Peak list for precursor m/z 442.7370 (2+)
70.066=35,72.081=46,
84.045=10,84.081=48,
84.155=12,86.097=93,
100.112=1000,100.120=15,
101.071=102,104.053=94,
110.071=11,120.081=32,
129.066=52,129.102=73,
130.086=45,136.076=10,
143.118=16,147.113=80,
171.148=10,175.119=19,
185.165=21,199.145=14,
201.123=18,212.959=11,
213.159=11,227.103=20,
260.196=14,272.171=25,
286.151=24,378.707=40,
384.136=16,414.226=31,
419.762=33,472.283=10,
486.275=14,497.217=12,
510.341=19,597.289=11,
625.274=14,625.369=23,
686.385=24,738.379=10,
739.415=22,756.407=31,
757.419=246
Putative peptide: GAMDHLLK
Estimated probability: 0.99
Competing matches: none close
Modified residues: none | Formula: C38H65N11O11S | Calculated monoisotopic mass: 883.4586 Da | Share of listed intensity explained: 32% | Bonds covered: 6 of 7 | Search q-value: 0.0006 | Protein's organism: Bos taurus | Neutral mass: 883.459 Da
Annotated peaks: y1 147.11, y2 260.20, y4 510.34, y5 625.37, y6 756.41, y6++ 378.71, y7++ 414.23, b2 129.07, b6 625.27, y1-H2O 129.10, y1-NH3 130.09, a2 101.07, internal-MDH 384.14, internal-MDHL 497.22, immonium K-NH3 84.08, immonium L/I 86.10, immonium M 104.05, immonium H 110.07

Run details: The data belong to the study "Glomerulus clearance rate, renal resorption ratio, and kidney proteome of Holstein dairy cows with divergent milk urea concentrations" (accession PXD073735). The biological material was derived from Bos taurus. Sample details: strain: German Holstein; material: kidney cortex and medulla; medium: total mixed ration, 15% crude protein. Enzyme: trypsin. What were the spectra measured on? Q Exactive HF.